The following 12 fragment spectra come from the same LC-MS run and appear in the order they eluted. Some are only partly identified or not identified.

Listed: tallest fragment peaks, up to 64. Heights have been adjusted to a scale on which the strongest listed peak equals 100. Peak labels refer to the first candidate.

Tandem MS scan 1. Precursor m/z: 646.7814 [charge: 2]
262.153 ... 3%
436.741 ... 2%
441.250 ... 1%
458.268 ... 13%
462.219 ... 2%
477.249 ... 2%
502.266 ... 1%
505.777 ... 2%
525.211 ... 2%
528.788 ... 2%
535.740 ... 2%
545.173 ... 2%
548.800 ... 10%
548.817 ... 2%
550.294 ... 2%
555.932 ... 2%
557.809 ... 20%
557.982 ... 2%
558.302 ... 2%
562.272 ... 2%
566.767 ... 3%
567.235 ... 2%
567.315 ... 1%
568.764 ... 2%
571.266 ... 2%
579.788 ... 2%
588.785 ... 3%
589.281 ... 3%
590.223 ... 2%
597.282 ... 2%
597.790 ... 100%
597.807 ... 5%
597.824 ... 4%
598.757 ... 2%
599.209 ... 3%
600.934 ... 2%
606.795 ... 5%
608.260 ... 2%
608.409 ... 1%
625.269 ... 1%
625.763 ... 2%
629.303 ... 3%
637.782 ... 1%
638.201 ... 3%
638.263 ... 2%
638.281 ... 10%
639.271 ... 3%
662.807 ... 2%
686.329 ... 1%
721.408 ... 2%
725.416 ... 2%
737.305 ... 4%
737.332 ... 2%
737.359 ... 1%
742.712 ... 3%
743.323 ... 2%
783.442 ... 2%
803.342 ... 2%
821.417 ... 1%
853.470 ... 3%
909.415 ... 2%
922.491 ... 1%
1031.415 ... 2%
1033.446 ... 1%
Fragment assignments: 262.153 = y2; 458.268 = y4; 625.269 = y5; 525.211 = y8(2+); 567.235 = b4; 1031.415 = b8; 441.250 = y4-NH3; 737.305 = b6-H3PO4; 597.790 = prec-H3PO4(2+); 637.782 = prec-H2O(2+); 638.263 = prec-NH3(2+)
Assignment: SRS[Phospho]RTS[Phospho]PVSR
Confidence: possible, 60%
Could also be: S[Phospho]RSRTS[Phospho]PVSR [unlikely, 25%]; SRSRT[Phospho]S[Phospho]PVSR [unlikely, 10%]

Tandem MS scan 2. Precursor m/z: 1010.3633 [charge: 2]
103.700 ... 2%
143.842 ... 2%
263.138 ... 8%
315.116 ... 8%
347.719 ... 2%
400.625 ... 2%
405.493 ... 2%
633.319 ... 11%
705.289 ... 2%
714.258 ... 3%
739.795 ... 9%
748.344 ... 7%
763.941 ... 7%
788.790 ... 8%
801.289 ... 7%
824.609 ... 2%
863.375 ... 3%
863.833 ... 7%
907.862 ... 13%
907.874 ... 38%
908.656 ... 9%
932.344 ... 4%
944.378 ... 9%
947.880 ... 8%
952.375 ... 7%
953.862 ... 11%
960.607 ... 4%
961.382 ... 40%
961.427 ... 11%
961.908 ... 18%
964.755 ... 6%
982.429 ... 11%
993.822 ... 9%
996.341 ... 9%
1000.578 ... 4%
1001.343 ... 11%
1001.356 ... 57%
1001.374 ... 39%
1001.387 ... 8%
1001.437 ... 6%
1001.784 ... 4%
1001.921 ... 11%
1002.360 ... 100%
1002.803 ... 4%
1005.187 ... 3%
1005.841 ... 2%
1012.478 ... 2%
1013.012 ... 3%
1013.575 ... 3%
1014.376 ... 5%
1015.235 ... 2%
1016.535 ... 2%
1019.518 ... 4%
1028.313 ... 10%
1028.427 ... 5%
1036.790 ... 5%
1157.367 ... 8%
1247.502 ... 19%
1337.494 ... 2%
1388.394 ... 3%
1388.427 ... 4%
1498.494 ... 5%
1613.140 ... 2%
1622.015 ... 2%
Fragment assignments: 633.319 = y5; 748.344 = y6; 863.375 = y7; 1028.313 = b9; 1157.367 = b10; 1247.502 = y11-H3PO4; 714.258 = b7-H2O; 801.289 = b8-H3PO4; 1498.494 = b13-NH3; 961.382 = prec-H3PO4(2+); 1001.356 = prec-H2O(2+)
Assignment: EGEETEGS[Phospho]EEDDKENDK
Confidence: probable, 85%
Could also be: EGEET[Phospho]EGSEEDDKENDK [unlikely, 5%]
PTMs: phosphorylation on S8
Intensity explained: 27%
Bond coverage: 4 of 16

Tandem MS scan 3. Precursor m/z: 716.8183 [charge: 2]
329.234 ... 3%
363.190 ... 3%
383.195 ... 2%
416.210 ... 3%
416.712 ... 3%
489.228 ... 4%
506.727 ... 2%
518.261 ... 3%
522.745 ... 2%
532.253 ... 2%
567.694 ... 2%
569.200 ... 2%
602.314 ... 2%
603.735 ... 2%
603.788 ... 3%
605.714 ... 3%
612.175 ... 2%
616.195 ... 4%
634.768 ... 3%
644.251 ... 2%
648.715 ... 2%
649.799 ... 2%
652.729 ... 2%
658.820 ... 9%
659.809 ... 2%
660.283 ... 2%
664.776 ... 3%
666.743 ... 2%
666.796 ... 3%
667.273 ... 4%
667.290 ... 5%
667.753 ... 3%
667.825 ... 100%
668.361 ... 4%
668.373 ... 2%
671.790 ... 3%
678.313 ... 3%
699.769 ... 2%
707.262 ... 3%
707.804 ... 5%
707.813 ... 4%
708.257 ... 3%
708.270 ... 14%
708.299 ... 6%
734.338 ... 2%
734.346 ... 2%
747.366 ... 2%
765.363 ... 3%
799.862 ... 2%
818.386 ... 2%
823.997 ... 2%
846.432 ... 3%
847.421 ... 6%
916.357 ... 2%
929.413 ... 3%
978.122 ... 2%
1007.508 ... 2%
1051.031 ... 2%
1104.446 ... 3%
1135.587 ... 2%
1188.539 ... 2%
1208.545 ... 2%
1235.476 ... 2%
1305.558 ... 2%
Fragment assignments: 363.190 = y3; 916.357 = y8; 1104.446 = y10; 416.210 = b4; 846.432 = b8; 489.228 = y5-H3PO4; 569.200 = y5-H2O; 602.314 = y6-H3PO4; 818.386 = y8-H3PO4; 603.788 = y12-H3PO4(2+); 644.251 = y12-NH3(2+); 1188.539 = b12-H3PO4; 634.768 = b12-H2O(2+); 667.825 = prec-H3PO4(2+); 707.813 = prec-H2O(2+); 708.299 = prec-NH3(2+)
Assignment: KAESTESIGS[Phospho]SEK
Confidence: probable, 85%
Could also be: KAESTESIGSS[Phospho]EK [unlikely, 10%]
PTMs: phosphorylation on S10
Intensity explained: 50%
Bond coverage: 5 of 12
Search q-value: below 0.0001

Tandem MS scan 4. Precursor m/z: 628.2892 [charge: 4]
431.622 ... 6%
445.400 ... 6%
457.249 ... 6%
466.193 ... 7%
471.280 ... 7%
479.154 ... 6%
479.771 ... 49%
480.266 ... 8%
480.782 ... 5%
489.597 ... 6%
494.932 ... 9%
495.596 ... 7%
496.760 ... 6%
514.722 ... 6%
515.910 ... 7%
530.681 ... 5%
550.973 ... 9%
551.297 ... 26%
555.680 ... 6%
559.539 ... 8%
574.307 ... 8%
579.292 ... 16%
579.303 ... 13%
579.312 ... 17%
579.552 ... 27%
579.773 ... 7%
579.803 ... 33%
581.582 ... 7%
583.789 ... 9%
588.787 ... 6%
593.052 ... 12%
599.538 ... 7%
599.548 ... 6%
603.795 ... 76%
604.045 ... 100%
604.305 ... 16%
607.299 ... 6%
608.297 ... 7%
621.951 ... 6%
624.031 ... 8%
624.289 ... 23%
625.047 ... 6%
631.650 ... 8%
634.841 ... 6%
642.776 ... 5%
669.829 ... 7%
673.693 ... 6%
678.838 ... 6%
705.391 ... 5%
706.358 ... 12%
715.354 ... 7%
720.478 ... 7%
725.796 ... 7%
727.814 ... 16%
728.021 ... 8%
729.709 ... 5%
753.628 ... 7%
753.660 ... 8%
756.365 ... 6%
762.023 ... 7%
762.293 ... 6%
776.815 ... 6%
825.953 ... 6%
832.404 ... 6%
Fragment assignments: 479.771 = y9(2+); 494.932 = y14(3+); 825.953 = y16(2+); 550.973 = y16(3+); 706.358 = y20(3+); 479.154 = b8(2+); 776.815 = b14(2+); 762.293 = b7-H3PO4; 727.814 = b14-H3PO4(2+); 603.795 = prec-H3PO4(4+); 624.031 = prec-NH3(4+); 604.045 = prec-H3PO4(4+) M+1
Assignment: T[Phospho]PDGNKS[Phospho]PAPKPSDLRPGDVSSK
Confidence: possible, 55%

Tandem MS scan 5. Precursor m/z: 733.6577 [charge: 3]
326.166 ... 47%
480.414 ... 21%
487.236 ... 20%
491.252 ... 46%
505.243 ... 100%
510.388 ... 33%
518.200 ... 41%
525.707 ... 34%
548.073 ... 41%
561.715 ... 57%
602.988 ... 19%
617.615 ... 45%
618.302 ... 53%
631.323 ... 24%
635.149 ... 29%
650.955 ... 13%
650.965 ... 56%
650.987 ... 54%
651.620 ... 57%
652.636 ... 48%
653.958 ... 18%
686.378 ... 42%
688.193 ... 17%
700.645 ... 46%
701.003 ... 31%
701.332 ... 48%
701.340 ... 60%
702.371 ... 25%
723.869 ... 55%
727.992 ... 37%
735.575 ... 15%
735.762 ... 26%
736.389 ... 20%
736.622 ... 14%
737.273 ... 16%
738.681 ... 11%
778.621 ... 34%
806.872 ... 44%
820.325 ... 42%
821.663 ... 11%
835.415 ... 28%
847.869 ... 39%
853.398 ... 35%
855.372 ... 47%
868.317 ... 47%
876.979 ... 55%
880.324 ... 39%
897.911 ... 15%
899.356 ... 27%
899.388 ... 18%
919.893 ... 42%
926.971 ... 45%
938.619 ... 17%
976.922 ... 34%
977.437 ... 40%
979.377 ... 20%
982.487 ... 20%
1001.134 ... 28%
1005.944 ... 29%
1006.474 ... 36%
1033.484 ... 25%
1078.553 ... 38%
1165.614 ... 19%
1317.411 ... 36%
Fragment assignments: 505.243 = y4; 518.200 = y8(2+); 561.715 = y9(2+); 650.955 = y16(3+); 491.252 = b4; 835.415 = b7; 847.869 = b14(2+); 487.236 = y4-H2O; 880.324 = y7-H2O; 701.003 = prec-H3PO4(3+); 727.992 = prec-NH3(3+); 701.332 = prec-H3PO4(3+) M+1; 701.340 = prec-H3PO4(3+) M+1
Assignment: TFLESKEELSHS[Phospho]PEPC[Carbamidomethyl]TK
Confidence: probable, 85%
PTMs: phosphorylation on S12 and carbamidomethylation on C16
Intensity explained: 25%
Bond coverage: 6 of 17
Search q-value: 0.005

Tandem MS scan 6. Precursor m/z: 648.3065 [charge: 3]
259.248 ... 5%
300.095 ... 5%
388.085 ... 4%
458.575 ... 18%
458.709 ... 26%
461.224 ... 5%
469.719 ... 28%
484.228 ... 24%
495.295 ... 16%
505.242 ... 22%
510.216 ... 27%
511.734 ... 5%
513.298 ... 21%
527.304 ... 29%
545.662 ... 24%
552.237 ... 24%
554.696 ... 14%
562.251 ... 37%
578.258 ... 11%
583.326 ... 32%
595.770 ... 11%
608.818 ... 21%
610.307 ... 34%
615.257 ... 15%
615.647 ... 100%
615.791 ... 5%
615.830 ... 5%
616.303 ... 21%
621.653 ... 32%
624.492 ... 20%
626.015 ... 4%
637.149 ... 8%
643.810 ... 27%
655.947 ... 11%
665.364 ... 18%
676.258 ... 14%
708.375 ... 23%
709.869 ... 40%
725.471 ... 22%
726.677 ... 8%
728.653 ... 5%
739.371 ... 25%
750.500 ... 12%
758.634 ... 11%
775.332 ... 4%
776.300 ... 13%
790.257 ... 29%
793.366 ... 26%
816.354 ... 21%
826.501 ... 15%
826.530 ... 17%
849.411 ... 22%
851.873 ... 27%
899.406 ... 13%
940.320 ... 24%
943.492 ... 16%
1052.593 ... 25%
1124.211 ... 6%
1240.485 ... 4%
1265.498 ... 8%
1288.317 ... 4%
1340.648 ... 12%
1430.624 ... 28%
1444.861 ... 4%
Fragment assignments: 513.298 = y5; 826.501 = y8; 1052.593 = y10; 709.869 = y13(2+); 793.366 = y14(2+); 1430.624 = b12; 495.295 = y5-H2O; 484.228 = b5-H3PO4; 510.216 = b9-H3PO4(2+); 615.647 = prec-H3PO4(3+)
Assignment: NRSS[Phospho]GKT[Phospho]PETLVPTAPK
Confidence: possible, 55%
Could also be: NRS[Phospho]SGKT[Phospho]PETLVPTAPK [unlikely, 35%]

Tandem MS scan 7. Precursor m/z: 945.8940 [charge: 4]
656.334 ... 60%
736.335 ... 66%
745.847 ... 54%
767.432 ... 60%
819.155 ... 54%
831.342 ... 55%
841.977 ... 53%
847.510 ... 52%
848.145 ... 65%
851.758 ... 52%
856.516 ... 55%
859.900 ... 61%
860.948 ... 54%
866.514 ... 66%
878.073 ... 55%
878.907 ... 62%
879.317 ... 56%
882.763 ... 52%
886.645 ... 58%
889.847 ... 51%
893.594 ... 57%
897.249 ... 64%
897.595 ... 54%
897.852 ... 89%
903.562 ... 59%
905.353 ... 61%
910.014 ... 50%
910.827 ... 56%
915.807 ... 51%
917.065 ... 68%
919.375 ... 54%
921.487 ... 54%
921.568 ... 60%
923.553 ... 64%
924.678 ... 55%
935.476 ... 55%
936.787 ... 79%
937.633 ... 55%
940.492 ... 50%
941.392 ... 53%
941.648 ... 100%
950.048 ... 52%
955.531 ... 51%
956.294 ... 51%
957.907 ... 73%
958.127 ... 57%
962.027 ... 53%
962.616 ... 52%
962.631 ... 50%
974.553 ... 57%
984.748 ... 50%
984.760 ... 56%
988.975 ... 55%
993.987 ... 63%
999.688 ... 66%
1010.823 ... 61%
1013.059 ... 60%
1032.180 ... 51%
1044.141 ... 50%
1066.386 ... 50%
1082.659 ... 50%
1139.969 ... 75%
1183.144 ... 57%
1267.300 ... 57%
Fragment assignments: 905.353 = b15(2+); 1183.144 = b31(3+); 941.392 = prec-H2O(4+); 941.648 = prec-NH3(4+)
Assignment: IKEEPVS[Phospho]EEGEEDEEQEAEEEPMDTSPSGLHSK
Confidence: unlikely, 30%
Could also be: IKEEPVSEEGEEDEEQEAEEEPMDTS[Phospho]PSGLHSK [unlikely, 10%]; LPLPDDREDGELEEGELEDDGAEET[Phospho]QDTSGGPER via the M+1 peak [unlikely, 10%]

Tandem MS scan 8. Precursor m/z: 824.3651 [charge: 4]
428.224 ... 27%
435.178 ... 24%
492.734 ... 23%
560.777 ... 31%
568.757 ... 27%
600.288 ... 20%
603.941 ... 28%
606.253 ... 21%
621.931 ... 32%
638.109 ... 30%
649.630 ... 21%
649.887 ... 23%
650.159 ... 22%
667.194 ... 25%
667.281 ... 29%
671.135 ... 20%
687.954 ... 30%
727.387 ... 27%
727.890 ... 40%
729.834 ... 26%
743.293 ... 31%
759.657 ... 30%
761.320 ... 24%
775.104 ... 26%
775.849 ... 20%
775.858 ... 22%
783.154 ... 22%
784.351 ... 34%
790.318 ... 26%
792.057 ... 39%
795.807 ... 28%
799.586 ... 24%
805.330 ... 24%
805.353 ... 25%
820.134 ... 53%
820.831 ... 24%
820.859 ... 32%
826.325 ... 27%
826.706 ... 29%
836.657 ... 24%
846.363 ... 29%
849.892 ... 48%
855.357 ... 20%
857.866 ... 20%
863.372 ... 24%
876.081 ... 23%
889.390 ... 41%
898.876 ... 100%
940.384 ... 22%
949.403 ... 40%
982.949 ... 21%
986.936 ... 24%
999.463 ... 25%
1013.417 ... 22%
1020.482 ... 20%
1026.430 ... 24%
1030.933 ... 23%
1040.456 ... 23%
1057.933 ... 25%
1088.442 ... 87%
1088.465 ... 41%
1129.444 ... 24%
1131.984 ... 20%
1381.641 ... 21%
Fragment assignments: 667.281 = y11(2+); 761.320 = y13(2+); 855.357 = y15(2+); 898.876 = y16(2+); 949.403 = y17(2+); 1030.933 = y18(2+); 1088.442 = y19(2+); 1020.482 = b11; 846.363 = y15-H2O(2+); 849.892 = y16-H3PO4(2+); 940.384 = y17-H2O(2+); 889.390 = b10-H2O
Assignment: VTGTEGSSSTLVDYTSTSSTGGS[Phospho]PVRKS[Phospho]EEK
Confidence: likely, 75%

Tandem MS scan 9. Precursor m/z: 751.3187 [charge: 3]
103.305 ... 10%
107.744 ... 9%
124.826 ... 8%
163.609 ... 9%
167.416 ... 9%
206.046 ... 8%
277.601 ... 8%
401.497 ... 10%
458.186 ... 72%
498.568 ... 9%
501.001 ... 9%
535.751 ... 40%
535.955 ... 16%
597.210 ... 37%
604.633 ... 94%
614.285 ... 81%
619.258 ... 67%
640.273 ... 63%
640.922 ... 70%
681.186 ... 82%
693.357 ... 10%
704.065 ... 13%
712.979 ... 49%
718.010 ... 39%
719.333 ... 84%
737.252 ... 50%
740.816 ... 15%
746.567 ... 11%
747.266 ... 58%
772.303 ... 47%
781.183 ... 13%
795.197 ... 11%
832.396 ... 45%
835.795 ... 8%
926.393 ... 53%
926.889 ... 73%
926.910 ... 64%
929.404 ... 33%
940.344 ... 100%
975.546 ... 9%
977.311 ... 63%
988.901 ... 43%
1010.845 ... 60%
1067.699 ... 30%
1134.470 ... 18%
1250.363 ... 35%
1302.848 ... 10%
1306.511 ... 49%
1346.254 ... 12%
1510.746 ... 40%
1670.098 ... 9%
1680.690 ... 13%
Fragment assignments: 535.751 = y10(2+); 619.258 = y11(2+); 740.816 = y14(2+); 926.393 = y18(2+); 458.186 = b5; 772.303 = b8; 940.344 = b19(2+); 926.889 = y18(2+) M+1
Assignment: GDDLGAQDGVSS[Phospho]PAAS[Phospho]PGHVVR
Confidence: likely, 70%
Could also be: GDDLGAQDGVS[Phospho]SPAAS[Phospho]PGHVVR [unlikely, 15%]

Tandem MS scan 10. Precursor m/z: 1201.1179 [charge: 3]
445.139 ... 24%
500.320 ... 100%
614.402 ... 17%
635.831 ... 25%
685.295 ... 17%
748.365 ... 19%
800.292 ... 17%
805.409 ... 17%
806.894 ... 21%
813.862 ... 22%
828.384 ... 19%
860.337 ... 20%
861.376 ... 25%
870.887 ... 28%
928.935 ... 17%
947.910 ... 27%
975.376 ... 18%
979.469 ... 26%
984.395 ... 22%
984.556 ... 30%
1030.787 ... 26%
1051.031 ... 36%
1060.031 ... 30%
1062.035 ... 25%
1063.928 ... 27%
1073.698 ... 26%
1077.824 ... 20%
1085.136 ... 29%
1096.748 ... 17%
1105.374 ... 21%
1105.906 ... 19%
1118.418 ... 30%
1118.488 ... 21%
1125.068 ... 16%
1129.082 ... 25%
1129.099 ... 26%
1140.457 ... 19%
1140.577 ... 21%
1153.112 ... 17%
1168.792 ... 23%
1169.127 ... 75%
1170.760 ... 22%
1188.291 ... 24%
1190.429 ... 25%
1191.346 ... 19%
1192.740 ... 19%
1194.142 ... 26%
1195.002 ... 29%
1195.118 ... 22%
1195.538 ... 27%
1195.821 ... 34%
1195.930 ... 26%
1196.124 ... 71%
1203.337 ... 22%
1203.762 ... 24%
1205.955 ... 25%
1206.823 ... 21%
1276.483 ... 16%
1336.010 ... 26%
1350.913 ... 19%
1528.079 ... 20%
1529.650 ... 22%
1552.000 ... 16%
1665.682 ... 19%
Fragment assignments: 500.320 = y4; 1140.457 = y19(2+); 1205.955 = y20(2+); 861.376 = y15-H3PO4(2+); 800.292 = b7-H2O; 1195.118 = prec-H2O(3+)
Assignment: EVEEDSEDEEMSEDEEDDS[Phospho]S[Phospho]GEEVVIPQKK
Confidence: unlikely, 35%
Could also be: EVEEDSEDEEMS[Phospho]EDEEDDSS[Phospho]GEEVVIPQKK [unlikely, 5%]; EVEEDSEDEEMS[Phospho]EDEEDDS[Phospho]SGEEVVIPQKK [unlikely, 5%]

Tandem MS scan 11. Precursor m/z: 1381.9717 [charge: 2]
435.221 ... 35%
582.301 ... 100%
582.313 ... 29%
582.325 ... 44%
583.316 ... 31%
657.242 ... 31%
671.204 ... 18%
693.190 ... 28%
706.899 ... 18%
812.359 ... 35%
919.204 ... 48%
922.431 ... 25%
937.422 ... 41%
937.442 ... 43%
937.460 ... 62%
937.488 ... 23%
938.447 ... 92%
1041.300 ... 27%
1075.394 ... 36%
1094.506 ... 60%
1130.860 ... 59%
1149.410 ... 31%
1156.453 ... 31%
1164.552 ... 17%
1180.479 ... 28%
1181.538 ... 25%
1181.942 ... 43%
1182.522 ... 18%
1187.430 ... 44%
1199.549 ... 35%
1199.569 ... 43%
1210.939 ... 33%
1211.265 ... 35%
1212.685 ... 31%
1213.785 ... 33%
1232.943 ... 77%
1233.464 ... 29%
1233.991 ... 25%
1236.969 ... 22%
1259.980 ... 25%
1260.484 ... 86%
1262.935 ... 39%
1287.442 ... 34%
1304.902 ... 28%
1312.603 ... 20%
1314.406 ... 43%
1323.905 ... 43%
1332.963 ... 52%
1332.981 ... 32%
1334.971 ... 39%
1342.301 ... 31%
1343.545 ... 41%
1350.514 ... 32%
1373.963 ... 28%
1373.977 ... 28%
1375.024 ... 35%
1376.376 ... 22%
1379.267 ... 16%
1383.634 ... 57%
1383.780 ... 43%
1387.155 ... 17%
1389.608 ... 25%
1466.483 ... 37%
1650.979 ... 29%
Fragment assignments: 582.301 = y4; 937.442 = y7; 1187.430 = y18(2+); 1211.265 = b9; 1332.981 = prec-H3PO4(2+)
Assignment: DC[Carbamidomethyl]NES[Phospho]T[Phospho]DNDELEDEPEEPFYR
Confidence: possible, 60%

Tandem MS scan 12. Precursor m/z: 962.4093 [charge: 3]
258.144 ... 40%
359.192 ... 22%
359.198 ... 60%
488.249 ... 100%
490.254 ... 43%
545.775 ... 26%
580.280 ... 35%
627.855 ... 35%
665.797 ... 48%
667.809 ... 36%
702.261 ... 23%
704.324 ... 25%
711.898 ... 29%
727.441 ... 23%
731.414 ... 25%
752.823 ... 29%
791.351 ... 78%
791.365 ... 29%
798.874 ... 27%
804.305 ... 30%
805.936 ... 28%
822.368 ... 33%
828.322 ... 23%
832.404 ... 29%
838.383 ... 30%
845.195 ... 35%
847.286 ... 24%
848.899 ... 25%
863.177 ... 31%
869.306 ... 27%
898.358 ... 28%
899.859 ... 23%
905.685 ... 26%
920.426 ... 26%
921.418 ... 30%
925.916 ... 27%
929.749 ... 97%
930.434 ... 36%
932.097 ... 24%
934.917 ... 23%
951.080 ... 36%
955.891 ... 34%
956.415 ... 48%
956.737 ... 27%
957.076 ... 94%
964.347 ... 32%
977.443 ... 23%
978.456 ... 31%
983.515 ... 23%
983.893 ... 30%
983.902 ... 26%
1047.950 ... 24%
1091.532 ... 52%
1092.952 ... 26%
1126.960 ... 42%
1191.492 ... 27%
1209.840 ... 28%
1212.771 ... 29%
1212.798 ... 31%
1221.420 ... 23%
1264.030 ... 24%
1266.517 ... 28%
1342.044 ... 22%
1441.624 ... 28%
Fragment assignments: 359.198 = y3; 488.249 = y4; 704.324 = y6; 791.351 = y7; 898.358 = y16(2+); 920.426 = b8; 977.443 = b9; 545.775 = b10(2+); 1047.950 = b19(2+); 1264.030 = b23(2+); 580.280 = b11-H3PO4(2+); 929.749 = prec-H3PO4(3+); 956.415 = prec-H2O(3+); 956.737 = prec-NH3(3+)
Assignment: RSS[Phospho]DPALIGLS[Phospho]TSVSDSNFSSEEPSR
Confidence: unlikely, 25%
Could also be: RS[Phospho]SDPALIGLS[Phospho]TSVSDSNFSSEEPSR [unlikely, 20%]; RSS[Phospho]DPALIGLSTSVS[Phospho]DSNFSSEEPSR [unlikely, 10%]; RSS[Phospho]DPALIGLSTSVSDS[Phospho]NFSSEEPSR [unlikely, 5%]

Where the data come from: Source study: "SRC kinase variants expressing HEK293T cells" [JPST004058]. Organism: Homo sapiens. Digestion enzyme: trypsin.